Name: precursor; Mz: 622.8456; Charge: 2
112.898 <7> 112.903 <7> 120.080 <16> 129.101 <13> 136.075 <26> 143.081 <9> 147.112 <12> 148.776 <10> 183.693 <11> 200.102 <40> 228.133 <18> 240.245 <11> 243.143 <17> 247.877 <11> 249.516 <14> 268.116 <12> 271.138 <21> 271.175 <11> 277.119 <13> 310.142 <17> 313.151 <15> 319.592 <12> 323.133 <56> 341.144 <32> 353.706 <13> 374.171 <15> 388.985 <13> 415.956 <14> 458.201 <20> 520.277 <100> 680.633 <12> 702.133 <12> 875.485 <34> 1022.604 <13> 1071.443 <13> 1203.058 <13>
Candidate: AAGAVILEPIM(diox)K, 0.90
Modifications: dioxidation on M11 | Formula: C55H97N13O17S | Calculated mass: 1243.6846 Da | Share of listed intensity explained: 43% | Cleavages seen: 7 of 11 | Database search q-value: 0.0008 | Protein match: Elongation factor G (fusA, A5FMY3) | Taxon: Flavobacterium johnsoniae | Observed mass: 1243.677 Da | Order taken from the database: I6-E8, P9-I10
Ion assignments: 129.101: y1-H2O, 143.081: b2, 147.112: y1, 200.102: b3, 228.133: int. GAV, 243.143: a4, 271.138: b4, 310.142: y2, 374.171: int. PIM(diox), 520.277: y4, 875.485: y7

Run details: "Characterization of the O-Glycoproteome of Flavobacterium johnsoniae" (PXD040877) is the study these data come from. Species sampled: Flavobacterium johnsoniae UW101. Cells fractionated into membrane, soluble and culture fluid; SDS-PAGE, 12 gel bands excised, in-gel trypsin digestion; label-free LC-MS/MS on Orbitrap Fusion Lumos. Sample conditions: strain: UW101; material: soluble fraction; extract: SDS-PAGE gel bands, trypsin digest. Protease: trypsin. Instrument for these spectra: Orbitrap Fusion Lumos.